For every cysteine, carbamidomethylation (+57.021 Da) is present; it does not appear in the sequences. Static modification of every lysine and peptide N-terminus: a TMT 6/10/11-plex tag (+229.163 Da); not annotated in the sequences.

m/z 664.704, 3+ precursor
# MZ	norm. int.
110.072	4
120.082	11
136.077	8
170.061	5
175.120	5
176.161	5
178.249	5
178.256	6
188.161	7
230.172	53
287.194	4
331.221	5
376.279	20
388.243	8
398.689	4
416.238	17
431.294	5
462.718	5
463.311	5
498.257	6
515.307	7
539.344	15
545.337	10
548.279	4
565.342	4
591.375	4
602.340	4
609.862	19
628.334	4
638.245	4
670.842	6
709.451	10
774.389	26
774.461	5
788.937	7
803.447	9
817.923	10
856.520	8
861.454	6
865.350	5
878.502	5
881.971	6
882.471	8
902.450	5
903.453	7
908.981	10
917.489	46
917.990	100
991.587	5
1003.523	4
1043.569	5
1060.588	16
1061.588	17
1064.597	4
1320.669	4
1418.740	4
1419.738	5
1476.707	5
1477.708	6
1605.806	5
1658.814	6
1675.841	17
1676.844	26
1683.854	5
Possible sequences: not identified

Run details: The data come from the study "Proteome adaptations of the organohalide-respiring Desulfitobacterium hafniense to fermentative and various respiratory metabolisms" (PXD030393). The sample originates from Desulfitobacterium hafniense DCB-2. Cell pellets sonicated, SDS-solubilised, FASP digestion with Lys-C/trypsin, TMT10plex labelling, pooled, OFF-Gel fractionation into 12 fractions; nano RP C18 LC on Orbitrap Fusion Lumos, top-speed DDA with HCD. Sample conditions: strain: DCB-2; material: cells; extract: OFF-Gel peptide fraction; fraction: 01. Proteolysis: trypsin. Setup: Orbitrap Fusion Lumos, HCD.